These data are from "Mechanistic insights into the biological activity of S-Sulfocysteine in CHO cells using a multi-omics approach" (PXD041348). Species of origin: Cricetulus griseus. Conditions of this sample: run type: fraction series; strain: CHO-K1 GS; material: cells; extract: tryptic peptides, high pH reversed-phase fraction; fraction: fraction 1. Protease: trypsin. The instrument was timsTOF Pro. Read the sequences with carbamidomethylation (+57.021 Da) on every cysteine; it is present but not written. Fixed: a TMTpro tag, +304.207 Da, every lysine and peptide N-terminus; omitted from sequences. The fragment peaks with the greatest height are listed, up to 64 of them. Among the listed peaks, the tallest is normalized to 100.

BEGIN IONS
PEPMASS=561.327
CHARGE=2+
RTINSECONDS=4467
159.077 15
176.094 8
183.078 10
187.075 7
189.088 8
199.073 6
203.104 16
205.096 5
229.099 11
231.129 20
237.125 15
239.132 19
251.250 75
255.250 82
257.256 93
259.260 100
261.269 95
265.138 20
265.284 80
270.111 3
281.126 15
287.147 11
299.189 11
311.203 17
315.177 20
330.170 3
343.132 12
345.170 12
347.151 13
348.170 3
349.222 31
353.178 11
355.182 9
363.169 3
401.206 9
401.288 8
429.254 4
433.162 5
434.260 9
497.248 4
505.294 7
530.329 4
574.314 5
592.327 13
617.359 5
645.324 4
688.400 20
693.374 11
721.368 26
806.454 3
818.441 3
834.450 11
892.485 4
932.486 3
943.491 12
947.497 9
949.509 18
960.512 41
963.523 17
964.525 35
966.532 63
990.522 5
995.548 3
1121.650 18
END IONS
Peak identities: {"401.288": "y(3)", "434.260": "b(1)", "505.294": "b(2)", "530.329": "y(4)", "574.314": "b(3)-H2O", "592.327": "b(3)", "617.359": "y(5)", "688.400": "y(6)", "693.374": "a(4)", "721.368": "b(4)", "806.454": "a(5)", "834.450": "b(5)", "1121.650": "prec"}
Leading candidate: EASELLR
Confidence: 90%
Mods: only the fixed ones
Calculated mass: 1120.6413 Da
Bond coverage: 5 of 6
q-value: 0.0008
Precursor neutral mass: 1120.639 Da
Residues whose order the peaks leave open: L6-R7